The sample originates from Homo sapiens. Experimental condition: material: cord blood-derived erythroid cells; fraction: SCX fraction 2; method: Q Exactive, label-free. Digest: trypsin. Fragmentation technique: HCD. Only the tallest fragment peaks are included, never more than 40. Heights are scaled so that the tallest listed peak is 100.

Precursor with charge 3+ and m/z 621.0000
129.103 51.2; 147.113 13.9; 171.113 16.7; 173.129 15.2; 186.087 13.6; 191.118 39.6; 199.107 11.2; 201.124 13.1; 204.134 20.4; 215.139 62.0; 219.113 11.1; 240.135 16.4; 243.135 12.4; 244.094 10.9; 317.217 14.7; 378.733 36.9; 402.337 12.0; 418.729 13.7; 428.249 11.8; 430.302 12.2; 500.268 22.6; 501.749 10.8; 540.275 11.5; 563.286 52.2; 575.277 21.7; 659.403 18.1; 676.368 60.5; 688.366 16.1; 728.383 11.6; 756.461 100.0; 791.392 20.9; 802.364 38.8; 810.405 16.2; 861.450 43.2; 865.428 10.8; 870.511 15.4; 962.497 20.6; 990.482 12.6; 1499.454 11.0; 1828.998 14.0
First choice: KEAVTFDQANPTQILGK at M+1 90%
Modifications: none
Cleavages seen: 10 of 16
Protein: Phospholipase A-2-activating protein (PLAA, Q9Y263)
Position in protein: 538-554
Order not fixed by the main ion series: K1-V4, T5-F6, Q8-A9, T12-Q13
Fragment ions:
| m/z | ion |
|---|---|
| 129.103 | y1-H2O |
| 147.113 | y1 |
| 204.134 | y2 |
| 240.135 | b2-H2O |
| 317.217 | y3 |
| 378.733 | y7++ |
| 428.249 | b4 |
| 430.302 | y4 |
| 659.403 | y6 |
| 676.368 | b6 |
| 756.461 | y7 |
| 791.392 | b7 |
| 870.511 | y8 |
| 962.497 | a9 |
| 990.482 | b9 |